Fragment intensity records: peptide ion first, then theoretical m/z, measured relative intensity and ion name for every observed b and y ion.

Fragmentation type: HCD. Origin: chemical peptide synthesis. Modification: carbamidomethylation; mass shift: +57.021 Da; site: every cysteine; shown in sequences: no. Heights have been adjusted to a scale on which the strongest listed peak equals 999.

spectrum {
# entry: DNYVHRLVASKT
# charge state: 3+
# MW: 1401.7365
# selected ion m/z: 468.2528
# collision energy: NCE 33
mass,Abund,Ion
1155.591,23,b10+
1068.558,45,b9+
997.521,25,b8+
911.542,60,y8+
785.369,43,b6+
774.483,64,y7+
644.362,39,y11++
642.346,52,b11++
629.268,32,b5+
618.382,43,y6+
587.341,269,y10++
578.299,78,b10++
534.783,75,b9++
505.809,438,y9++
505.298,56,y5+
499.264,87,b8++
492.209,23,b4+
456.275,652,y8++
449.730,158,b7++
406.230,165,y4+
393.188,194,b6++
393.140,261,b3+
387.745,228,y7++
335.193,135,y3+
315.138,14,b5++
248.160,171,y2+
230.077,999,b2+
120.066,576,y1+
}

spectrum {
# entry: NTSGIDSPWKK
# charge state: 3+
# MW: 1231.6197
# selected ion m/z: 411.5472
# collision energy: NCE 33
mass,Abund,Ion
930.504,133,y8+
873.483,94,y7+
760.399,999,y6+
645.372,530,y5+
558.340,822,y4+
509.272,171,y9++
465.756,437,y8++
461.287,388,y3+
437.245,163,y7++
380.703,236,y6++
323.190,474,y5++
279.674,401,y4++
275.208,582,y2+
216.098,261,b2+
147.113,792,y1+
}

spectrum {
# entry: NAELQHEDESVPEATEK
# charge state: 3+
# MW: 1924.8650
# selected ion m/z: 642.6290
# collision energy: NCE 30
mass,Abund,Ion
1233.548,37,y11+
1153.476,75,b10+
1104.505,44,y10+
1066.444,37,b9+
989.479,25,y9+
937.401,30,b8+
906.418,118,y16++
870.900,260,y15++
860.436,58,y8+
822.374,27,b7+
806.378,111,y14++
773.404,56,y7+
749.836,24,y13++
685.807,110,y12++
674.336,999,y6+
577.283,65,y5+
533.725,40,b9++
469.204,17,b8++
448.240,97,y4+
377.203,52,y3+
337.671,430,y6++
315.130,112,b3+
276.155,52,y2+
186.087,210,b2+
147.113,63,y1+
}

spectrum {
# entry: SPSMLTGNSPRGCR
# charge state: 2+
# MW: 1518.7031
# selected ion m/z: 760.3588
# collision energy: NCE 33
mass,Abund,Ion
1345.599,371,b13+
1128.547,415,b11+
1004.469,543,y9+
903.421,343,y8+
788.361,246,b8+
732.357,297,y6+
716.843,560,y13++
668.316,716,y12++
645.325,387,y5+
624.800,354,y11++
559.280,420,y10++
516.249,562,b5+
502.738,342,y9++
403.165,624,b4+
392.171,720,y3+
272.124,999,b3+
185.092,616,b2+
175.119,979,y1+
}

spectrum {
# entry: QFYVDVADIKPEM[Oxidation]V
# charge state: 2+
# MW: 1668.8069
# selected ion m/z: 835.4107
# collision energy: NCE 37
mass,Abund,Ion
1231.624,16,y11+
1132.555,33,y10+
1017.529,29,y9+
918.460,80,y8+
847.423,49,y7+
732.396,134,y6+
653.293,22,b5+
619.312,300,y5+
538.266,29,b4+
491.217,999,y4+
439.198,491,b3+
276.134,523,b2+
265.122,372,y2+
118.086,14,y1+
}

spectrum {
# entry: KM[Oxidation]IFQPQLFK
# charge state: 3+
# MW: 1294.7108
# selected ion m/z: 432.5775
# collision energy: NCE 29
mass,Abund,Ion
632.377,999,y5+
536.290,579,b4+
535.324,142,y4+
407.265,168,y3+
389.222,614,b3+
316.692,603,y5++
294.181,174,y2+
276.138,294,b2+
147.113,480,y1+
}